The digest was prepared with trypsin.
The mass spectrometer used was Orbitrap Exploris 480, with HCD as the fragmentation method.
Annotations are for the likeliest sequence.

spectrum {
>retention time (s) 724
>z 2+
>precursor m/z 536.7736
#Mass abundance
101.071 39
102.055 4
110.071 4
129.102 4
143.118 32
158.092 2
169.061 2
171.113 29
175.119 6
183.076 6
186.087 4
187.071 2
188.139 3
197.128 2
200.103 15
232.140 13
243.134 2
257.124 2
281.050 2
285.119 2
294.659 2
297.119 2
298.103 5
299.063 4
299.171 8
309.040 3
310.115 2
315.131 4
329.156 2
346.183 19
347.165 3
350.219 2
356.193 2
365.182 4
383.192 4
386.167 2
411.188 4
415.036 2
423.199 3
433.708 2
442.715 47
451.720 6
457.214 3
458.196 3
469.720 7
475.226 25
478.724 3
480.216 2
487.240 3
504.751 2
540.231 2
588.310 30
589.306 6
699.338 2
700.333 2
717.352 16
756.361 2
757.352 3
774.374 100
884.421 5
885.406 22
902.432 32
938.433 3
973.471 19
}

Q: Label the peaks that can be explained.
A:
| m/z | ion |
|---|---|
| 101.071 | immonium Q |
| 102.055 | immonium E |
| 143.118 | a2 |
| 158.092 | y1-17 |
| 169.061 | GE-18 internal |
| 171.113 | b2 |
| 175.119 | y1 |
| 186.087 | QG internal |
| 187.071 | GE internal |
| 200.103 | AQ internal |
| 232.140 | y2 |
| 243.134 | EL internal |
| 257.124 | AQG internal |
| 294.659 | y5^2+ |
| 297.119 | QGE-18 internal |
| 299.171 | b3 |
| 315.131 | QGE internal |
| 329.156 | y3-17 |
| 346.183 | y3 |
| 356.193 | b4 |
| 386.167 | AQGE internal |
| 442.715 | y8-18^2+ |
| 451.720 | y8^2+ |
| 457.214 | y4-18 |
| 458.196 | y4-17 |
| 475.226 | y4 |
| 478.724 | y9-17^2+ |
| 487.240 | y9^2+ |
| 588.310 | y5 |
| 699.338 | y6-18 |
| 700.333 | y6-17 |
| 717.352 | y6 |
| 756.361 | y7-18 |
| 757.352 | y7-17 |
| 774.374 | y7 |
| 884.421 | y8-18 |
| 885.406 | y8-17 |
| 902.432 | y8 |
| 973.471 | y9 |

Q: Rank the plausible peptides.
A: VAQGELENGR (confidence 0.99)

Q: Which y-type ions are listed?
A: y1, y2, y3, y4, y5, y6, y7, y8 and y9.

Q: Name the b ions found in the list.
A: b2, b3 and b4.

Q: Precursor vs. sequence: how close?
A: The calculated value is m/z 536.7727, and the resulting error is +1.6 ppm.